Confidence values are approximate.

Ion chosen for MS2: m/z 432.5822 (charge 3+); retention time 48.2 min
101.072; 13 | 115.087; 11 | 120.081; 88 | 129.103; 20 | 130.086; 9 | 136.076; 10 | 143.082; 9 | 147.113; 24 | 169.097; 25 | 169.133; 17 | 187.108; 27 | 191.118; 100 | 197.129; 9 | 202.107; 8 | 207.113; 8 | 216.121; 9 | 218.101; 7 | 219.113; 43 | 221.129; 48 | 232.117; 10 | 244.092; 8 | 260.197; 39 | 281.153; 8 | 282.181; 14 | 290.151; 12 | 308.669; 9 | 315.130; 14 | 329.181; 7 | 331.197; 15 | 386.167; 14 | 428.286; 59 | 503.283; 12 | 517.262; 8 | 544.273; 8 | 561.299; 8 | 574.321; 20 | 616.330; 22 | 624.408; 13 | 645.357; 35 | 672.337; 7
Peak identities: y4+ 428.286, y2+ 260.197, y1+ 147.113, y1-H2O+ 129.103, internal PAL 282.181, y6+ 624.408, imm(Q) 101.072, a2+ 115.087, b2+ 143.082, y1-NH3+ 130.086, b6+ 544.273, b7+ 672.337, b3+ 329.181
Sequence: AAK(+58.01)SAGQPVPALK (70%) or other (30%)
Neutral mass: 1294.725 Da

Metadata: Species in the dataset: Caenorhabditis elegans and Homo sapiens. The digestion used trypsin. Tandem mass spectra were obtained on Q Exactive HF by means of HCD fragmentation.